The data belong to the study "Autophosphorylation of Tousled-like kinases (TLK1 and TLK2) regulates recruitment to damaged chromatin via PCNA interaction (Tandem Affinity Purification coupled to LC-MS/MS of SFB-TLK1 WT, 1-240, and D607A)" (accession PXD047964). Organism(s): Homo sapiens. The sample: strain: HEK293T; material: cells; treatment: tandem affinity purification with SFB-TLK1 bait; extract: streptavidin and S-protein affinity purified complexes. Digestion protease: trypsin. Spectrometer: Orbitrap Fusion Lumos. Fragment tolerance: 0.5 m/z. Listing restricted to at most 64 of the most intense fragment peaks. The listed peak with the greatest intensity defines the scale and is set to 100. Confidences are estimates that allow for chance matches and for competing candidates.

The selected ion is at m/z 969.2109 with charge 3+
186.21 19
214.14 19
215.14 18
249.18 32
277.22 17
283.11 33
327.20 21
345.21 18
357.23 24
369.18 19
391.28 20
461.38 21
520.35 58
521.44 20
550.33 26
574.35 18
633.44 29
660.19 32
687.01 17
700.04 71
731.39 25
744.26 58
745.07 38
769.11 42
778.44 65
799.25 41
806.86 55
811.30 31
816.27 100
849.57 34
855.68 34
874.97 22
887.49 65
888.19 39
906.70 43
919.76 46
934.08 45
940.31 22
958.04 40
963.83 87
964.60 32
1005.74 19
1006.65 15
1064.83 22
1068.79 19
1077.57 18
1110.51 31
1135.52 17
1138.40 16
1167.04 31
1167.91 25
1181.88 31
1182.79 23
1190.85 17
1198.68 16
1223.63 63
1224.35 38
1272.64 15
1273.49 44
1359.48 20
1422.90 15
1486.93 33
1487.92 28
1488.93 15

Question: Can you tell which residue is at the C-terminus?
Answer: A, alanine.

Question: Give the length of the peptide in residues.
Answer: The peptide has 26 residues.

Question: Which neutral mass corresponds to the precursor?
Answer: The calculation (m/z − 1.00728) × 3 returns 2904.611 Da.

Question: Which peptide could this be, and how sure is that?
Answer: {"YLNEIKPPIIHYDLKPGNILLVNGTA": "99%"}

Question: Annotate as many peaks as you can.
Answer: 778.44 is b20+++; 1223.63 is b21++; 520.35 is b4; 919.76 is y17++ or b15++; 799.25 is b13++; 855.68 is b14++; 249.18 is a2; 660.19 is b11++; 1110.51 is b19++; 1167.04 is b20++; 1181.88 is b10; 633.44 is b5; 1182.79 is b10 isotope; 461.38 is y5; 391.28 is b3; 521.44 is b4 isotope; 1068.79 is y11 or b9; 345.21 is y4-NH3; 574.35 is y6; 277.22 is b2; 1272.64 is b22++

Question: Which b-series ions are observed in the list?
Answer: b2, b3, b4, b5, b10, b11, b13, b14, b19, b20, b21 and b22.

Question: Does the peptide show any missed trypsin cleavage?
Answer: Zero.